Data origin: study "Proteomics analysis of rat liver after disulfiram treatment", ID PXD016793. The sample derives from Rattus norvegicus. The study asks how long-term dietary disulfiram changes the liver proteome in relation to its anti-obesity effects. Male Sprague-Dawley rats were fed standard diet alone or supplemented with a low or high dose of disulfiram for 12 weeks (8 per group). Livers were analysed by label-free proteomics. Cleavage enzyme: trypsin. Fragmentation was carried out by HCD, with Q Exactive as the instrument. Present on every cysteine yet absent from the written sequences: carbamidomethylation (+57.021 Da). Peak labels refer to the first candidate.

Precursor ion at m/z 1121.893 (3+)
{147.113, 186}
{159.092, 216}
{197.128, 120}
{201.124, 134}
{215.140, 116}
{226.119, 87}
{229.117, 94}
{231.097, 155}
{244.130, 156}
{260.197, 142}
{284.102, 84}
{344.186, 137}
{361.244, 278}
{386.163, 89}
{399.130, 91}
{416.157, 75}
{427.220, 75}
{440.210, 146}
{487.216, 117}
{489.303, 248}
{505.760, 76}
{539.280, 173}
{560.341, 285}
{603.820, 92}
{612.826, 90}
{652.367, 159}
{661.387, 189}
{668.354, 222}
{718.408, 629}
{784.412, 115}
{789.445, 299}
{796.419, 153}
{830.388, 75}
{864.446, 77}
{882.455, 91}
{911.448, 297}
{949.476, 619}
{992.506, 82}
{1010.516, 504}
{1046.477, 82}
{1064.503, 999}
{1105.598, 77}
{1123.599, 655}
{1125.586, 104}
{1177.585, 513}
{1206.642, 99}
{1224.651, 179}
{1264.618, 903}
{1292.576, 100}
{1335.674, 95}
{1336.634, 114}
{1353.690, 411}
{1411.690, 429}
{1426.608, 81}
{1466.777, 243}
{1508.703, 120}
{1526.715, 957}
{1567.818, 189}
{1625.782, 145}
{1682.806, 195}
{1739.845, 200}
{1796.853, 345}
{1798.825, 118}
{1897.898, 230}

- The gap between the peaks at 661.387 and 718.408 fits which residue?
  With a residue mass of 57.021, glycine (G) matches the gap of 57.021.

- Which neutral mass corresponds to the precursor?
  3362.657 Da, which is the difference m/z − 1.00728 multiplied by 3.

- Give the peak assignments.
  147.11 y(1) | 197.13 int PV | 201.12 a(2) | 215.14 int IT | 229.12 b(2) | 231.10 int TE | 244.13 int DK | 260.20 y(2) | 361.24 y(3) | 489.30 y(4) | 505.76 b(9)^2 | 539.28 int PVQDV | 560.34 y(5) | 603.82 b(11)-H2O^2 | 612.83 b(11)^2 | 652.37 int PVQDVI | 661.39 y(6) | 668.35 b(6) | 718.41 y(7) | 784.41 b(14)^2 | 789.45 y(8) | 796.42 b(7) | 911.45 b(8) | 949.48 y(9) | 992.51 b(9)-H2O | 1010.52 b(9) | 1064.50 y(10) | 1105.60 b(10)-H2O | 1123.60 b(10) | 1177.59 y(11) | 1206.64 b(11)-H2O | 1224.65 b(11) | 1264.62 y(12) | 1335.67 b(12)-H2O | 1353.69 b(12) | 1411.69 y(13) | 1466.78 b(13) | 1508.70 y(14)-H2O | 1526.72 y(14) | 1567.82 b(14) | 1625.78 y(15) | 1682.81 y(16) | 1796.85 y(18) | 1897.90 y(19)

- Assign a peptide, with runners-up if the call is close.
  - DLDKPVQDVITELTGGGVDFSLDCAGTAQTLK [0.99]

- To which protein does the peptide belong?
  All-trans-retinol dehydrogenase [NAD(+)] ADH4 (Adh4, Q64563), residues 250 to 281.

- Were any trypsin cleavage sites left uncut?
  None.

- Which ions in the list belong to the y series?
  y1, y2, y3, y4, y5, y6, y7, y8, y9, y10, y11, y12, y13, y14, y15, y16, y18 and y19.